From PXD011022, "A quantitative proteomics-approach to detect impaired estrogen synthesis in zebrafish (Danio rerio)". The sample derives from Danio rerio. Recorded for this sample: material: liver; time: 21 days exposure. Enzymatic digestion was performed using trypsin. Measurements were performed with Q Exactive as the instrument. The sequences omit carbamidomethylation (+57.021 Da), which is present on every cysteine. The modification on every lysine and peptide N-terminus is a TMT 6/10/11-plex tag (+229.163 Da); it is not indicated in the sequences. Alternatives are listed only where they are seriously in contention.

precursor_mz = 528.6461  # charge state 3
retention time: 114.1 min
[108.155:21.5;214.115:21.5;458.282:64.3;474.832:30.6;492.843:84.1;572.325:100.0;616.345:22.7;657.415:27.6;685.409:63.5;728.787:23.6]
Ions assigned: y5 616.345, b2 +LD 458.282, b3 +N 572.325, b4 +L 685.409, a4 657.415
Proposed peptide: LDNLVAILDVNR
Confidence: high
Elemental formula: C67[13C]4H123N18[15N]O21
Precursor error: -5.1 ppm
Protein's organism: Danio rerio